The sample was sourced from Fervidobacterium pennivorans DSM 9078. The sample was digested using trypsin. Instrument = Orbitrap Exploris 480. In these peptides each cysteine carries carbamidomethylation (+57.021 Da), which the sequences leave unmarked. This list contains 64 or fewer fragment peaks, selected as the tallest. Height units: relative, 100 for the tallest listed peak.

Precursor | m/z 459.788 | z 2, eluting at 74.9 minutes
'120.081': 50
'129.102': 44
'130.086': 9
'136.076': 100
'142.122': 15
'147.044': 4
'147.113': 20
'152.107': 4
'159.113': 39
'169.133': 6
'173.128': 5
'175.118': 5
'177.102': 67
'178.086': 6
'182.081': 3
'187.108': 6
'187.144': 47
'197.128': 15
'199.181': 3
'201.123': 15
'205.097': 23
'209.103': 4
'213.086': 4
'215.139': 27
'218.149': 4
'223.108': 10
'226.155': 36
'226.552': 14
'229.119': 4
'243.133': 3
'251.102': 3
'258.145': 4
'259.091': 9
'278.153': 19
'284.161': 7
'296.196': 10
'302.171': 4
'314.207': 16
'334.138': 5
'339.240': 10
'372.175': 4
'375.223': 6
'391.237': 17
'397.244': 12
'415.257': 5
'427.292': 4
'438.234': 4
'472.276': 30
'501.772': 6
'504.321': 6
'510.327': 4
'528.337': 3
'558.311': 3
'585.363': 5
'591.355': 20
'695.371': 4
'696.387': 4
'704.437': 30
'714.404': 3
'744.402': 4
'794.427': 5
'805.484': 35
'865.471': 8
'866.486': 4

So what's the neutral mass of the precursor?
917.561 Da. Working: subtract the proton mass 1.00728 from the m/z, then multiply by 2.

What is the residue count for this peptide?
8 residues in total.

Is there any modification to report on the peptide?
No, none to report.

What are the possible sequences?
  ITLSILMK (prob. 99%)

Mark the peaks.
187.14	a2
129.10	y1-H2O
805.48	y7
704.44	y6
215.14	b2
147.11	y1
591.36	y5
278.15	y2
391.24	y3
314.21	internal LSI
197.13	b2-H2O
397.24	b4-H2O
296.20	internal LSI-H2O
130.09	y1-NH3
284.16	internal TLS-H2O
504.32	y4
415.26	b4
510.33	b5-H2O
427.29	internal LSIL
302.17	internal TLS
528.34	b5

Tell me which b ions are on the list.
b2, b4 and b5.